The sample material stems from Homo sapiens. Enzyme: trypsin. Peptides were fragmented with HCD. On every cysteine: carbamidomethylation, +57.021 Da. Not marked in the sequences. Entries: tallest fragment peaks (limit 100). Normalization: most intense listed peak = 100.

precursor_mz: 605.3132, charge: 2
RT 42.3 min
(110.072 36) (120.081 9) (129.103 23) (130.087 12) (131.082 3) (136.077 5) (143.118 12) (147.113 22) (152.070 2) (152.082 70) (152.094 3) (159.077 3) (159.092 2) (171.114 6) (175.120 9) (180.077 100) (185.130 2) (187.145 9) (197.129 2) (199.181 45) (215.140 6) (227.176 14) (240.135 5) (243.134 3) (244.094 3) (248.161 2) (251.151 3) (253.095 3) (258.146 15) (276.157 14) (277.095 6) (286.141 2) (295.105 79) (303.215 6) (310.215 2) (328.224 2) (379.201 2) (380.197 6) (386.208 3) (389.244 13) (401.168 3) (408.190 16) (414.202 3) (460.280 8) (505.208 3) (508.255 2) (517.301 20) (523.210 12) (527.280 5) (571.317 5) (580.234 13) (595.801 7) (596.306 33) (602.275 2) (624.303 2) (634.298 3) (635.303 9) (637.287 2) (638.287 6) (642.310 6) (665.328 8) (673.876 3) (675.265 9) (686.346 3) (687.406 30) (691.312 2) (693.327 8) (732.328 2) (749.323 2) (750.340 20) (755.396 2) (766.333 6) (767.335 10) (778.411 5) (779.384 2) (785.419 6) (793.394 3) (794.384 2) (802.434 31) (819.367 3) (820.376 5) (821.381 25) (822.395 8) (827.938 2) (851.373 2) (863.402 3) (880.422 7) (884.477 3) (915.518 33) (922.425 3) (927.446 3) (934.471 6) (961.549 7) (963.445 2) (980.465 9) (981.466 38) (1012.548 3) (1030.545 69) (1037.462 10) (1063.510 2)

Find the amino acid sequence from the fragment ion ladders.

The precursor, m/z 605.3132 with charge state 2+, has neutral mass 1208.612 Da.

The y ions, taken from the C-terminus, build up from water plus a proton (19.018):
y1 147.113: +128.095 = K
y2 276.157: +129.044 = E
y3 389.244: +113.087 = L/I
y4 460.280: +71.036 = A
y5 517.301: +57.021 = G
y7 687.406: +170.105 = a gap that fits A + V, or G + L/I (order open)
y8 802.434: +115.028 = D
y9 915.518: +113.084 = L/I
y10 1030.545: +115.027 = D
Step from the final y ion to the whole peptide (MH+): 179.07 = H with the terminal +42.01

In the b series, reading runs from the N-terminus and begins at a proton (1.007):
b1 180.077: +179.070 = H with the terminal +42.01
b2 295.105: +115.028 = D
b3 408.190: +113.085 = L/I
b5 580.234: +172.044 = a gap that fits D + G (order open)
b6 693.327: +113.093 = L/I
b7 750.340: +57.013 = G
b8 821.381: +71.041 = A
b9 934.471: +113.090 = L/I
b10 1063.510: +129.039 = E
Subtract the last b ion from the whole peptide (MH+, less water): 128.10 = K

b 580.234 plus y 687.406 differs from the neutral mass plus two protons by 57.01 = G

The matching peptide is [Acetyl]-HDLDGLGALEK; 1208.604 Da is its calculated mass. The masses do not tell L from I, so that choice is not read from the ladders.

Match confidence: very high, 99%
Matched peaks:
- 147.11: y1
- 276.16: y2
- 389.24: y3
- 460.28: y4
- 517.30: y5
- 687.41: y7
- 802.43: y8
- 915.52: y9
- 1030.55: y10
- 180.08: b1
- 295.11: b2
- 408.19: b3
- 580.23: b5
- 693.33: b6
- 750.34: b7
- 821.38: b8
- 934.47: b9
- 1063.51: b10
- 129.10: y1-H2O
- 130.09: y1-NH3
- 258.15: y2-H2O
- 277.10: b2-H2O
- 505.21: b4-H2O
- 732.33: b7-H2O
- 152.08: a1
- 380.20: a3
- 665.33: a6
- 596.31: precursor-H2O 2+
- 143.12: GL-CO internal
- 171.11: GL internal
- 185.13: AL internal
- 215.14: LE-CO internal
- 243.13: LE internal
- 286.14: LDG internal
- 401.17: DLDG internal
- 110.07: H immonium